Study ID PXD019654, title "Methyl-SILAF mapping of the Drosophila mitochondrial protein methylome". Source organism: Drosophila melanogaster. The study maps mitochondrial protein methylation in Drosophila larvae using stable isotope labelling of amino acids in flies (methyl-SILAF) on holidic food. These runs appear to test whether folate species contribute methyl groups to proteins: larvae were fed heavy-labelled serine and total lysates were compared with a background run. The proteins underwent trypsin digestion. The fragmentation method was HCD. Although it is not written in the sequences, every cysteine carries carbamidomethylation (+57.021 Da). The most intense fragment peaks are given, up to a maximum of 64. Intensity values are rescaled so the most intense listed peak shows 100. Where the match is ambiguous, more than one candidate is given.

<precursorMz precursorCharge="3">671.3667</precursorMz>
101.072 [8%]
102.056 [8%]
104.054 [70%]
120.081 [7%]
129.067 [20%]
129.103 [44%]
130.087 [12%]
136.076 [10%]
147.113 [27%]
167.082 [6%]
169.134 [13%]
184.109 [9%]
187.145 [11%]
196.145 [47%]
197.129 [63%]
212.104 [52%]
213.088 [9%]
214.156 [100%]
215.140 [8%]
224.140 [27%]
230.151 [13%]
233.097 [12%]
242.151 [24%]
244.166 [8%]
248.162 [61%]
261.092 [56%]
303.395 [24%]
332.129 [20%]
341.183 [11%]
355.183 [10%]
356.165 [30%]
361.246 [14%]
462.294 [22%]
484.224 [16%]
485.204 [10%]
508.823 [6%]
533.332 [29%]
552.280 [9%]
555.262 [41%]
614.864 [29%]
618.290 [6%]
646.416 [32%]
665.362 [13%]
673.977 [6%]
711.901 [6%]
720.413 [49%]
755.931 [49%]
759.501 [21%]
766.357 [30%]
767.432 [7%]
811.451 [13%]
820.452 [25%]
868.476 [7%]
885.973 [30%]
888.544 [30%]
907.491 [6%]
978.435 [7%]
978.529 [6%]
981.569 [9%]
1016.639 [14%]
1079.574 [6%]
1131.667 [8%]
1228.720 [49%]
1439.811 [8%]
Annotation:
  101.072 a1
  102.056 immonium E
  104.054 immonium M
  129.103 y1-H2O
  130.087 y1-NH3
  147.113 y1
  184.109 int(PN-CO)
  187.145 int(TI-CO)
  197.129 int(TI-H2O)
  212.104 int(PN)
  213.088 int(PD)
  214.156 a2
  215.140 int(TI)
  224.140 b2-H2O
  230.151 y2-H2O
  233.097 int(ME-CO)
  242.151 b2
  248.162 y2
  261.092 int(ME)
  332.129 int(MEA)
  341.183 int(PDK)
  355.183 b3-H2O
  356.165 b3-NH3
  361.246 y3
  462.294 y4
  484.224 b4-H2O
  485.204 b4-NH3
  508.823 y9²⁺
  533.332 y5
  552.280 int(PNPDK)
  555.262 b5-H2O
  614.864 y11²⁺
  618.290 b11-H2O²⁺
  646.416 y6
  665.362 precursor-H2O³⁺
  711.901 y13-NH3²⁺
  720.413 y13²⁺
  755.931 y14²⁺
  759.501 y7
  766.357 b7-H2O
  811.451 y15-H2O²⁺
  820.452 y15²⁺
  885.973 y16²⁺
  888.544 y8
  978.435 b9-H2O
  1016.639 y9
  1131.667 y10
  1228.720 y11
  1439.811 y13
Possible peptides:
1. QIMEAPNPDKELLATITK: 0.99
Error: +6.1 ppm | Explained intensity: 87% | Cleavages seen: 15 of 17 | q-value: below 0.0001 | Species: Drosophila melanogaster